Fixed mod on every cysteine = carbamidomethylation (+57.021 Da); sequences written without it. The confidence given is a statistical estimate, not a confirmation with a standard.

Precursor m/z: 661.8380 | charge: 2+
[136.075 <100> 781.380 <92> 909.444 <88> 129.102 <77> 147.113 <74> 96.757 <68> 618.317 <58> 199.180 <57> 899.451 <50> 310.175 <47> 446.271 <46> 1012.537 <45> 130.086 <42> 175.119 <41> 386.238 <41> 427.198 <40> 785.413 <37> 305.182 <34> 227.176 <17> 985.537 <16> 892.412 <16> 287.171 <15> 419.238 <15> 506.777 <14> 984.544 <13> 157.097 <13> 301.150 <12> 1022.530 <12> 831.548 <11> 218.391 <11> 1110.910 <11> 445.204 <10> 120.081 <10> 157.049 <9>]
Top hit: VGSGIQYGDGTIR
Certainty: very high, 99%
PTMs: none | Formula: C56H91N17O20 | Theoretical neutral mass: 1321.6626 Da | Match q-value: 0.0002 | Protein match: small monomeric GTPase (TRIADDRAFT_59761, B3S6C9) | Residues: 184-196 | Observed mass: 1321.661 Da | Order taken from the database: V1-G2, S3-G4, G8-D9, G10-I12
Fragment ions:
- a2, 129.102
- immonium Y, 136.075
- b2, 157.097
- y1, 175.119
- b4, 301.150
- y4, 446.271
- y6, 618.317
- y7, 781.380
- y8-NH3, 892.412
- y8, 909.444
- y9, 1022.530

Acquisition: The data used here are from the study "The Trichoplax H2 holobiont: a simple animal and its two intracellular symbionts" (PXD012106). The sample is from Trichoplax sp. H2. Digestion enzyme: trypsin. Instrument: Q Exactive (fragmentation by HCD).